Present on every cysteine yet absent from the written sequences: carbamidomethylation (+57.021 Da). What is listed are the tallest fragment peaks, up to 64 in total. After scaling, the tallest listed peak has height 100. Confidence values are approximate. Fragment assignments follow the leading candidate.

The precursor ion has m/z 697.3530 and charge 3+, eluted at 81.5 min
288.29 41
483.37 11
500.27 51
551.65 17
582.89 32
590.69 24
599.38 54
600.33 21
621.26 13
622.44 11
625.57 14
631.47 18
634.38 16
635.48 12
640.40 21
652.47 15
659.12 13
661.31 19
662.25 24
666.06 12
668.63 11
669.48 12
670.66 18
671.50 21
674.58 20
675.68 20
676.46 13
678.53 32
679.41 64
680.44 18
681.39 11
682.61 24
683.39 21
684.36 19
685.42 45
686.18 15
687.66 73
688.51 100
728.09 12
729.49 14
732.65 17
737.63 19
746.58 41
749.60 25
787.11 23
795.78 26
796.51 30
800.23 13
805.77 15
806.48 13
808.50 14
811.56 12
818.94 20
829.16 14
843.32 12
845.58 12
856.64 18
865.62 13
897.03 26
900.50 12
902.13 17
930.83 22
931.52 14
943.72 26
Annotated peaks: y2 at 288.29, y4 at 500.27, y5 at 599.38, y5 13C at 600.33, b12^2 or y11-H2O^2 at 640.40, y18^3 at 678.53, b14^2 at 746.58, y13^2 at 749.60, y7 at 811.56, y15^2 at 856.64, b17^2 at 902.13, y17^2 at 943.72
Top candidate: GM[Oxidation]SSTLAEKEDNIVVPDLR [confident, 99%]
Mods: oxidation on M2 | Chemical formula: C87H148N24O33S | Precursor mass error: +0.5 ppm | Bonds covered: 8 of 18 | Residues the ladder does not order: T5-L6, A7-N12, I13-V14, P16-D17, L18-R19

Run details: The material is from Magallana gigas. Sample details: material: gill mitochondria; extract: phosphoprotein-enriched mitochondrial proteins. Digest: trypsin. The technique used to fragment the peptides was CID. Expect fragment mass errors of up to 0.5 m/z.